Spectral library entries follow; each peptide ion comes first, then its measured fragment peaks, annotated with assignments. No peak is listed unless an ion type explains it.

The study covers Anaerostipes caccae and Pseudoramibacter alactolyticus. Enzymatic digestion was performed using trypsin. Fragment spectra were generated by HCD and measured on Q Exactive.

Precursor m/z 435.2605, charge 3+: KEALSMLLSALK
104.053;76.5 [immonium M]|129.102;33.8 [y(1)-H2O]
130.086;19.3 [y(1)-NH3]|131.082;5.3 [int SA-CO]
147.112;43.9 [y(1)]|159.076;5.7 [int SA]
185.128;4.3 [int AL]|199.181;16.1 [int LL-CO]
201.123;5.7 [y(4)-NH3 2+]|227.175;8.5 [int LL]
241.119;4.4 [b(2)-NH3]|254.150;31.7 [int ALS-H2O]
256.147;4.7 [b(5)-H2O 2+]|258.145;8.4 [b(2)]
260.197;36.9 [y(2)]|266.179;6.9 [y(5) 2+]
272.161;29.1 [int ALS]|329.180;9.5 [b(3)]
331.234;25.6 [y(3)]|385.244;11.5 [int LLSA]
403.200;5.8 [int ALSM]|418.266;100.0 [y(4)]
424.252;5.4 [b(4)-H2O]|442.265;10.1 [b(4)]
501.300;7.5 [a(5)]|511.287;24.2 [b(5)-H2O]
513.340;7.9 [y(5)-H2O]|529.299;32.2 [b(5)]
531.350;87.3 [y(5)]|626.417;4.4 [y(6)-H2O]
632.341;6.2 [a(6)]|644.435;46.4 [y(6)]
660.338;59.8 [b(6)]|745.429;7.4 [a(7)]
755.406;4.3 [b(7)-H2O]|773.426;18.8 [b(7)]
775.475;6.1 [y(7)]
Est. probability: 99%

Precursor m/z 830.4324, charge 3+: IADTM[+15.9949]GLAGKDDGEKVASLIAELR
175.118;20.7 [y(1)]|185.128;16.5 [b(2)]
288.203;27.7 [y(2)]|488.284;18.5 [y(4)]
601.369;25.6 [y(5)]|700.891;13.2 [y(13) 2+]
801.484;53.4 [y(7)]|850.966;20.3 [y(16) 2+]
872.518;100.0 [y(8)]|886.486;32.6 [y(17) 2+]
971.591;67.0 [y(9)]|1089.539;13.9 [b(11)]
1153.078;14.5 [y(22) 2+]|1285.739;18.7 [y(12)]
1515.786;13.5 [y(14)]
Est. probability: 99%

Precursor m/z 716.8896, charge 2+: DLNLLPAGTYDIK
101.071;5.4 [int AG-CO]|129.066;3.3 [int AG]
129.102;12.9 [y(1)-H2O]|130.087;3.0 [y(1)-NH3]
136.076;7.5 [immonium Y]|141.102;2.9 [int PA-CO]
147.113;9.3 [y(1)]|169.097;2.8 [int PA]
200.140;11.1 [int LN-CO]|201.124;28.2 [a(2)]
226.118;3.6 [int PAG]|228.135;15.3 [int LN]
229.118;27.3 [b(2)]|260.196;6.1 [y(2)]
315.168;3.1 [a(3)]|325.149;3.4 [b(3)-H2O]
327.166;4.6 [int PAGT]|341.218;7.6 [int LNL]
343.161;81.8 [b(3)]|375.224;4.1 [y(3)]
428.252;10.8 [a(4)]|456.246;33.6 [b(4)]
490.232;4.0 [int PAGTY]|538.284;3.9 [y(4)]
552.300;2.5 [b(5)-NH3]|605.257;24.6 [int PAGTYD]
696.359;6.6 [y(6)]|767.385;5.1 [y(7)]
846.426;7.8 [y(8)-H2O]|847.415;3.8 [y(8)-NH3]
864.446;100.0 [y(8)]|977.528;17.1 [y(9)]
1090.599;2.8 [y(10)]
Est. probability: 99%

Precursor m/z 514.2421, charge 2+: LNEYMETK
74.061;4.4 [immonium T]|84.045;5.1 [immonium E-H2O]
84.081;20.2 [immonium K-NH3]|86.097;100.0 [immonium L/I]
87.056;4.2 [immonium N]|102.056;4.5 [immonium E]
104.053;7.0 [immonium M]|129.102;42.6 [y(1)-H2O]
130.087;7.6 [y(1)-NH3]|136.076;29.4 [immonium Y]
147.113;14.4 [y(1)]|200.140;7.2 [a(2)]
211.108;8.5 [b(2)-NH3]|228.134;11.4 [b(2)]
230.151;2.9 [y(2)-H2O]|244.094;4.8 [int NE]
248.160;16.2 [y(2)]|261.091;4.3 [int ME]
357.176;2.9 [b(3)]|359.193;6.0 [y(3)-H2O]
362.138;2.9 [int MET]|377.202;5.5 [y(3)]
407.156;3.4 [int NEY]|508.244;12.2 [y(4)]
671.309;9.8 [y(5)]|800.345;8.8 [y(6)]
897.367;3.5 [y(7)-NH3]|914.389;12.0 [y(7)]
Est. probability: 99%